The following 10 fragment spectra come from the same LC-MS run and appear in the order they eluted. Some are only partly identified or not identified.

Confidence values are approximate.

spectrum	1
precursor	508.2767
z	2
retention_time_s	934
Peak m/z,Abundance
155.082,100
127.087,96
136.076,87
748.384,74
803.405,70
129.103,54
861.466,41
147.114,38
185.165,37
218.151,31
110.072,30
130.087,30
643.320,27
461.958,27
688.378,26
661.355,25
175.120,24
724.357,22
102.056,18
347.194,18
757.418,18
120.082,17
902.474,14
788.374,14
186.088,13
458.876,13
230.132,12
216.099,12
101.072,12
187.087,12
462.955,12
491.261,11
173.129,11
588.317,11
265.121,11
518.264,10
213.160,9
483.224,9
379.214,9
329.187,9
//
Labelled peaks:
  147.11 y1 +K
  218.15 y2 +A
  347.19 y3 +E
  661.36 y6 +TNV
  748.38 y7 +S
  861.47 y8 +L
  155.08 b2 +GP
  129.10 y1-H2O
  130.09 y1-NH3
  329.19 y3-H2O
  127.09 a2
  216.10 internal TN
  102.06 immonium E
Best candidate: GPLSTNVEAK
ID confidence: very high, 99%
PTMs: none | Protein match: Non-selective voltage-gated ion channel 1 (POR1, P04840) | Organism: Saccharomyces cerevisiae | Termini: one end was not made by the enzyme

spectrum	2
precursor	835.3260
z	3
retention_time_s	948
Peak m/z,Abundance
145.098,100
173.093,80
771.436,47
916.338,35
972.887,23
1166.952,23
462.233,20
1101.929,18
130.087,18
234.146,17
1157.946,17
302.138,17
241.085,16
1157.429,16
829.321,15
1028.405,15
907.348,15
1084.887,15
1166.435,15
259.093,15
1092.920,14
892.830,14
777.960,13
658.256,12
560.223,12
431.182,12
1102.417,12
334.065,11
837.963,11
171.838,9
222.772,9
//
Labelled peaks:
  234.15 y2 +SK
  462.23 y4 +NN
  916.34 y17^2
  972.89 y18^2 +L
  1101.93 y20^2 +EE
  1166.44 y21^2 +E
  777.96 y21^3
  173.09 b2 +TA
  302.14 b3 +E
  431.18 b4 +E
  560.22 b5 +E
  130.09 y1-NH3
  907.35 y17-H2O^2
  1028.41 y19-H2O^2
  1092.92 y20-H2O^2
  1157.43 y21-H2O^2
  1157.95 y21-NH3^2
  145.10 a2
  829.32 prec-H2O^3
  241.09 internal EE-H2O
  259.09 internal EE
Best candidate: TAEEELSSGGEQSPENEDDNNSK and a calcium ion in place of two protons (+37.947 Da), position not fixed by the fragments
ID confidence: low, 40%
Lower-ranked matches: none of these (low, 60%)

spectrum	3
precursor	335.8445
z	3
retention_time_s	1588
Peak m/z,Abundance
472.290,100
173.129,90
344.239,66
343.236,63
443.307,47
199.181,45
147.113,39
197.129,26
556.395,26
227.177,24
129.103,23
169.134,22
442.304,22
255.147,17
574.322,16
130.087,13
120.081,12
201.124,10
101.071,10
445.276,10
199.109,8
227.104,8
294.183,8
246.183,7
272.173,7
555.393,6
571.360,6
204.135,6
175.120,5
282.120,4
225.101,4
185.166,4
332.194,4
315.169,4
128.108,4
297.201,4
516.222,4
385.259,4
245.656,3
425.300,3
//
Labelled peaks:
  147.11 y1 +K
  294.18 y2 +F
  197.13 y3^2 +V
  245.66 y4^2 +P
  225.10 b2 +SH
  282.12 b3 +G
  516.22 b5 +FS
  129.10 y1-H2O
  130.09 y1-NH3
  120.08 immonium F
Best candidate: SHGFSPVFK
ID confidence: high, 85%
Lower-ranked matches: none of these (very low, 15%)
PTMs: none | Protein match: Ketol-acid reductoisomerase, mitochondrial (ILV5, P06168) | Organism: Saccharomyces cerevisiae | Termini: one end was not made by the enzyme

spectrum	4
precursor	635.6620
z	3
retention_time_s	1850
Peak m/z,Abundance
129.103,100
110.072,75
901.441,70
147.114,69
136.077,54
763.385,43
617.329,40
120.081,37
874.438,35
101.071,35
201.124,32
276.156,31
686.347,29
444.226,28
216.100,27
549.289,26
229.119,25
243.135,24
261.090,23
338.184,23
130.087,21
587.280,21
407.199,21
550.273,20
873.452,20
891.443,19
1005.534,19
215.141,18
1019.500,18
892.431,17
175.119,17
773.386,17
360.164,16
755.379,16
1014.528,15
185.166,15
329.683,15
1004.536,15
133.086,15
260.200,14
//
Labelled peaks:
  147.11 y1 +K
  549.29 y5
  763.39 y7 +N(+0.98)V
  891.44 y8 +Q
  1004.54 y9 +L
  587.28 b5
  686.35 b6 +V
  773.39 b7 +S
  901.44 b8 +Q
  1014.53 b9 +L
  129.10 y1-H2O
  130.09 y1-NH3
  755.38 b7-H2O
  101.07 immonium Q
  1005.53 y9+i
Best candidate: DRIDSVSQLQN(+0.98)VAETTK
ID confidence: high, 85%
Lower-ranked matches: none of these (very low, 15%)
PTMs: deamidation on N11 | Protein match: ATP synthase subunit 4, mitochondrial (ATP4, P05626) | Organism: Saccharomyces cerevisiae

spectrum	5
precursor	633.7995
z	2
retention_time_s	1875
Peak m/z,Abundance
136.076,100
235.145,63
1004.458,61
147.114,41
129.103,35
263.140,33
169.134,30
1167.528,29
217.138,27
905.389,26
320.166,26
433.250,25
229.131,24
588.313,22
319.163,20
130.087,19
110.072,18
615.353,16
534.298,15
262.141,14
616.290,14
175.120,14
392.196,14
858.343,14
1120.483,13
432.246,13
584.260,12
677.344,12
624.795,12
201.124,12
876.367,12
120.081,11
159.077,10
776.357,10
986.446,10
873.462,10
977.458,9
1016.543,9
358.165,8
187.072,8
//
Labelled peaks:
  147.11 y1 +K
  262.14 y2 +D
  776.36 y6
  905.39 y7 +E
  1004.46 y8 +V
  1167.53 y9 +Y
  584.26 y9^2
  263.14 b2 +VY
  1120.48 b9
  129.10 y1-H2O
  130.09 y1-NH3
  986.45 y8-H2O
  235.15 a2
  624.80 prec-H2O^2
  201.12 internal SI
  136.08 immonium Y
Best candidate: VYVEESIYDK + a sodium ion in place of a proton (+21.982 Da) (site open)
ID confidence: high, 90%
Protein match: Potassium-activated aldehyde dehydrogenase, mitochondrial (ALD4, P46367) | Organism: Saccharomyces cerevisiae

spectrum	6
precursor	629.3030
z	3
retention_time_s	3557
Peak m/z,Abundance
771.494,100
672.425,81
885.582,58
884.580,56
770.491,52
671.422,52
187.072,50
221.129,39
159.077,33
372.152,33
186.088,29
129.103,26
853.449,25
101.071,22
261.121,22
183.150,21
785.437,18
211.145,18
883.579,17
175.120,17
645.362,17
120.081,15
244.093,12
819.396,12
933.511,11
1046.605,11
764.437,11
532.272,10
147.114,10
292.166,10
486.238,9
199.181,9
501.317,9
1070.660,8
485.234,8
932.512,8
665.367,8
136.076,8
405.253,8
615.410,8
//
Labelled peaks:
  147.11 y1 +K
  532.27 y5
  645.36 y6 +L
  819.40 y15^2
  129.10 y1-H2O
  221.13 a2
  101.07 immonium Q
  120.08 immonium F
Best candidate: TFDLQSDANNILAQGEK and a sodium ion in place of a proton (+21.982 Da), position not fixed by the fragments
ID confidence: low, 40%
Lower-ranked matches: none of these (low, 60%)

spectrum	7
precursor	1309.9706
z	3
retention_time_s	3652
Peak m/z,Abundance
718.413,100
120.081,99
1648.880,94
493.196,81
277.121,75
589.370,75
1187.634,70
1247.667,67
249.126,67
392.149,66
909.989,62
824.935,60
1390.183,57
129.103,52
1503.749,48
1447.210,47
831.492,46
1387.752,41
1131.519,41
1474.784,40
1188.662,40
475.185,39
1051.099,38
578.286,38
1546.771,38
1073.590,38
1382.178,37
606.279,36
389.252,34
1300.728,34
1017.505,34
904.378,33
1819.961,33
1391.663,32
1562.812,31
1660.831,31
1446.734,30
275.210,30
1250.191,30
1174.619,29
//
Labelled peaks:
  275.21 y2 +KK
  389.25 y3 +N
  589.37 y5 +SL
  718.41 y6 +E
  831.49 y7 +I
  1073.59 y9 +NQ
  1187.63 y10 +N
  1300.73 y11 +L
  1387.75 y12 +S
  1474.78 y13 +S
  1648.88 y15 +SS
  824.94 y15^2
  909.99 y17^2 +GI
  1390.18 y26^2
  1446.73 y27^2 +L
  1546.77 y29^2 +SL
  1660.83 y31^2 +NN
  277.12 b2 +FE
  392.15 b3 +D
  493.20 b4 +T
  606.28 b5 +L
  129.10 y1-H2O
  475.19 b4-H2O
  904.38 b8-NH3
  249.13 a2
  578.29 a5
  120.08 immonium F
Best candidate: FEDTLNNSLLSDDDKDAVDGISSSSLNNQIESLNKK with an M+2 precursor
ID confidence: high, 90%
Lower-ranked matches: FEDTLNN(+0.98)SLLSDDDKDAVDGISSSSLNNQIESLNKK with an M+1 precursor (very low, 5%)
PTMs: none | Protein match: MICOS complex subunit MIC19 (MIC19, P43594) | Organism: Saccharomyces cerevisiae

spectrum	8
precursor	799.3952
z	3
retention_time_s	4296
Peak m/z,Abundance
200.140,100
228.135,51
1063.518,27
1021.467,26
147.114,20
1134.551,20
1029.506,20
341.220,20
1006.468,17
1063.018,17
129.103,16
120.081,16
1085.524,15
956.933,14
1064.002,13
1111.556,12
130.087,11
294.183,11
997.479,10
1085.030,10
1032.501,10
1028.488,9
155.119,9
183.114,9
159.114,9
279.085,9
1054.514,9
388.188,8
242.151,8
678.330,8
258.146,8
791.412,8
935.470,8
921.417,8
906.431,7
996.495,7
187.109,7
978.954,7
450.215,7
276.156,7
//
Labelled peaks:
  147.11 y1 +K
  276.16 y2 +E
  1029.51 y9
  978.95 y18^2
  1028.49 y19^2 +V
  1085.03 y20^2 +I
  228.14 b2 +NI
  341.22 b3 +I
  129.10 y1-H2O
  130.09 y1-NH3
  258.15 y2-H2O
  200.14 a2
  120.08 immonium F
  1085.52 y20^2+i
Best candidate: NIIVATGSEVTPFPGIEIDEEK, carrying a calcium ion in place of two protons (+37.947 Da) at an undetermined site
ID confidence: low, 40%
Lower-ranked matches: none of these (low, 60%)

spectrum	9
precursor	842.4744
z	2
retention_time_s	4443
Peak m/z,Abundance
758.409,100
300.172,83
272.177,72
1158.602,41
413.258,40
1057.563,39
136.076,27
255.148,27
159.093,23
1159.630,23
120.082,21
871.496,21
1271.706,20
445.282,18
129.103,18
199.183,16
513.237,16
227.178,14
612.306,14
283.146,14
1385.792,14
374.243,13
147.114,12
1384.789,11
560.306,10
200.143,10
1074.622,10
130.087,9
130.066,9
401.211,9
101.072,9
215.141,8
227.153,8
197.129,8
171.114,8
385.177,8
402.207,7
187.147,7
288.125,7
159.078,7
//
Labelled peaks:
  147.11 y1 +K
  374.24 y3 +QV
  445.28 y4 +A
  560.31 y5 +D
  758.41 y7 +PT
  871.50 y8 +I
  1057.56 y10 +GE
  1158.60 y11 +T
  1271.71 y12 +L
  1384.79 y13 +L
  300.17 b2 +WL
  413.26 b3 +L
  129.10 y1-H2O
  130.09 y1-NH3
  272.18 a2
  159.08 internal TG
  187.15 internal LT-CO
  197.13 internal LT-H2O
  199.18 internal LL-CO
  215.14 internal LT
  227.18 internal LL
  385.18 internal PTDA
  513.24 internal PTDAQ
  612.31 internal PTDAQV
  101.07 immonium Q
  159.09 immonium W
  1385.79 y13+i
Best candidate: WLLLTGEIPTDAQVK
ID confidence: very high, 99%
PTMs: none | Protein match: Citrate synthase, mitochondrial (CIT1, P00890) | Organism: Saccharomyces cerevisiae | Termini: one end was not made by the enzyme

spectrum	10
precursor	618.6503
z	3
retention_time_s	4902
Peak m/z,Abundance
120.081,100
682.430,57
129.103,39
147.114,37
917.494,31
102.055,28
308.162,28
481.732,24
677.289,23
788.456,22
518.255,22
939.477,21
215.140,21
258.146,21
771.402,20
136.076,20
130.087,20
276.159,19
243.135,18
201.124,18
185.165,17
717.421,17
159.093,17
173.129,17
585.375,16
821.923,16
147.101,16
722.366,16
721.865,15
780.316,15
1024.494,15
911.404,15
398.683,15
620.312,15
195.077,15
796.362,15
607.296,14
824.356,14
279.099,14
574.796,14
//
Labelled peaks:
  147.11 y1 +K
  276.16 y2 +E
  717.42 y6
  788.46 y7 +A
  917.49 y8 +E
  721.87 y12^2
  771.40 y13^2 +V
  821.92 y14^2 +T
  677.29 b6
  824.36 b7 +F
  129.10 y1-H2O
  130.09 y1-NH3
  258.15 y2-H2O
  195.08 b2-NH3
  796.36 a7
  173.13 internal TV-CO
  201.12 internal TV
  215.14 internal IE-CO
  243.14 internal IE
  102.06 immonium E
  120.08 immonium F
  722.37 y12^2+i
Best candidate: NPTVENFIEATNLLEK, carrying a sodium ion in place of a proton (+21.982 Da) at an undetermined site
ID confidence: high, 90%
Protein match: Mitochondrial import receptor subunit TOM70 (TOM70, P07213) | Organism: Saccharomyces cerevisiae

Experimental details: Source species: Saccharomyces cerevisiae. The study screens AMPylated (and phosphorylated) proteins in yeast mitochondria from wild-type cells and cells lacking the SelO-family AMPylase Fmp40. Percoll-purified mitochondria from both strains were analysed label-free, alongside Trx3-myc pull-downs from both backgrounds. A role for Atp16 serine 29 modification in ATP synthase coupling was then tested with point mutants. Conditions of this sample: material: mitochondria; genotype: fmp40 deletion; method: Orbitrap Exploris 480, DDA positive mode. The digesting enzyme was trypsin. The experiment used HCD for fragmentation.